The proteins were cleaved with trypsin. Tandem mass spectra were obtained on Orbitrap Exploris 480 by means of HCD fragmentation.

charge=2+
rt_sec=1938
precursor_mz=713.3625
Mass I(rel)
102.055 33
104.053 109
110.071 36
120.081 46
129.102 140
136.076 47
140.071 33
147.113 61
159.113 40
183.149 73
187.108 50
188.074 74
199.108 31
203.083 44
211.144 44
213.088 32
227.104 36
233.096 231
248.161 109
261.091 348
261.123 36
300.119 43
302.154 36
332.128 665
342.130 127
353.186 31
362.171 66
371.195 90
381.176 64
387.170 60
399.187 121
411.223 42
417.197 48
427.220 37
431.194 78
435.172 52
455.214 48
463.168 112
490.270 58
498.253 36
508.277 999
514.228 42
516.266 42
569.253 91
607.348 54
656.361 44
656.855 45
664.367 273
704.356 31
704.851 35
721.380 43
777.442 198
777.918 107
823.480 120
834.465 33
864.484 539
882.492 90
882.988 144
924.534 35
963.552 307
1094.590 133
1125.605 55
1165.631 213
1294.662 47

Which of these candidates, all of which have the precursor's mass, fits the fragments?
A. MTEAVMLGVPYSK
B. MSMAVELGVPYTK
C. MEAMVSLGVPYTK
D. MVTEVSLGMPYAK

C (MEAMVSLGVPYTK). The b and y ions that match come to 3 for A, 8 for B, 14 for C and 2 for D.

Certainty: firm, 99%
Assignments: 102.06 is imm. E, 104.05 is imm. M, 129.10 is y1-18, 136.08 is imm. Y, 147.11 is y1, 159.11 is internal-VS-28, 187.11 is internal-VS, 233.10 is a2, 248.16 is y2, 261.09 is b2, 261.12 is internal-PY, 302.15 is internal-AMV, 332.13 is b3, 362.17 is internal-PYT, 411.22 is y3, 431.19 is internal-EAMV, 435.17 is a4, 463.17 is b4, 490.27 is y4-18, 508.28 is y4, 607.35 is y5, 664.37 is y6, 704.36 is p-18^2, 704.85 is p-17^2, 864.48 is y8, 963.55 is y9, 1094.59 is y10, 1165.63 is y11, 1294.66 is y12